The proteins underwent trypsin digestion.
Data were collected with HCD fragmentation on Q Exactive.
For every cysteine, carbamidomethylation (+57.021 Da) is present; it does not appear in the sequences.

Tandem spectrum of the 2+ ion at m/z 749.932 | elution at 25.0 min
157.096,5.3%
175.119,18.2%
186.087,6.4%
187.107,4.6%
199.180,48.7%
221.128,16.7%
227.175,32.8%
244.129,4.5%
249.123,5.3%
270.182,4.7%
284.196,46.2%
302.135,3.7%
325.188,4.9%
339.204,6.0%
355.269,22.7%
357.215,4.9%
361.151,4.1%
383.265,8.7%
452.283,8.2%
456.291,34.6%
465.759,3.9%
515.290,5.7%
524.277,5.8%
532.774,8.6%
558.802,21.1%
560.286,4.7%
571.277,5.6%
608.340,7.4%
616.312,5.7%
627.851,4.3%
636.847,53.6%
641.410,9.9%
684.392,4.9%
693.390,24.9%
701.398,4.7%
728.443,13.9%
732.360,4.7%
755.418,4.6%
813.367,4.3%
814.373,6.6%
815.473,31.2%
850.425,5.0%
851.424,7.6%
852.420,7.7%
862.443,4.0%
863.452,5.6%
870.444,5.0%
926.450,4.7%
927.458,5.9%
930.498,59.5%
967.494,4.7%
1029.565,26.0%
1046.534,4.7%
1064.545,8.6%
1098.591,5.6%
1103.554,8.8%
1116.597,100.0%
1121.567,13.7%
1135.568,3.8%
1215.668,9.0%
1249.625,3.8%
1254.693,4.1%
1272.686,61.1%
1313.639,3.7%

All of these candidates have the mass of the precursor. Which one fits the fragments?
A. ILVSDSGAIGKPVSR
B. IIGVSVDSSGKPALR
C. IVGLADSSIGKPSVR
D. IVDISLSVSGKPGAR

B, i.e. IIGVSVDSSGKPALR. Count of matched b and y ions: 5 for A, 19 for B, 6 for C and 2 for D.

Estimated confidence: secure, 99%
Ions assigned:
| m/z | ion |
|---|---|
| 175.119 | y1 |
| 456.291 | y4 |
| 641.410 | y6 |
| 728.443 | y7 |
| 815.473 | y8 |
| 930.498 | y9 |
| 1029.565 | y10 |
| 515.290 | y10(2+) |
| 1116.597 | y11 |
| 558.802 | y11(2+) |
| 1215.668 | y12 |
| 608.340 | y12(2+) |
| 1272.686 | y13 |
| 636.847 | y13(2+) |
| 693.390 | y14(2+) |
| 227.175 | b2 |
| 284.196 | b3 |
| 383.265 | b4 |
| 684.392 | b7 |
| 1098.591 | y11-H2O |
| 452.283 | b5-H2O |
| 199.180 | a2 |
| 355.269 | a4 |
| 157.096 | internal-GV |
| 187.107 | internal-VS |
| 244.129 | internal-GVS |
| 270.182 | internal-IGV |
| 302.135 | internal-SVD |
| 357.215 | internal-IGVS |